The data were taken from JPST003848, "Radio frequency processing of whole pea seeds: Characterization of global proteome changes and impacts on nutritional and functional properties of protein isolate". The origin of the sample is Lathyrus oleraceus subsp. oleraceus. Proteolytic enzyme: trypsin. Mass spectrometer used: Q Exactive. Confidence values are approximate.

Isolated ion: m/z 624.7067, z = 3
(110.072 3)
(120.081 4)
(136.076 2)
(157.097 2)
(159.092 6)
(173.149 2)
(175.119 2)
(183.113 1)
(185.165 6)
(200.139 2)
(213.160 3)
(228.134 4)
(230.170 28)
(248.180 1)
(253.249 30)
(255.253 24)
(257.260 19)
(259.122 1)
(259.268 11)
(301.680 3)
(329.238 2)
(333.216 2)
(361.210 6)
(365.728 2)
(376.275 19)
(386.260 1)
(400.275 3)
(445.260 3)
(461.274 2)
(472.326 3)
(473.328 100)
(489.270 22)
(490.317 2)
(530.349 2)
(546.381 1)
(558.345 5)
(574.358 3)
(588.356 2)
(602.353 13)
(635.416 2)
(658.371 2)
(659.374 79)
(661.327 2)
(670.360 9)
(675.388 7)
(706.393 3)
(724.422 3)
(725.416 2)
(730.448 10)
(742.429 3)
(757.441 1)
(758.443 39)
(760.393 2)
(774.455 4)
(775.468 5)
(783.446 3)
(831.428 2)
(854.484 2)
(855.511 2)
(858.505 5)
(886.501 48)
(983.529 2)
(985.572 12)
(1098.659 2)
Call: [TMT6plex]-MQLGVQVLVSDPK[TMT6plex], probability 99%
Theoretical neutral mass: 1871.0956 Da | Precursor mass error: +1.4 ppm | Intensity explained: 70% | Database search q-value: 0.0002 | Precursor neutral mass: 1871.098 Da | Residues whose order the peaks leave open: none
Annotation: GV internal at 157.097, VL-CO internal at 185.165, VQ-CO internal at 200.139, VL internal at 213.160, VQ internal at 228.134, cleaved tag at 230.170, a1 at 333.216, b1 at 361.210, y1 at 376.275, a2 at 461.274, y2 at 473.328, b2 at 489.270, a3 at 574.358, y3 at 588.356, b3 at 602.353, b4 at 659.374, y4 at 675.388, a5 at 730.448, b5 at 758.443, y5 at 774.455, a6 at 858.505, b6 at 886.501, b7 at 985.572, b8 at 1098.659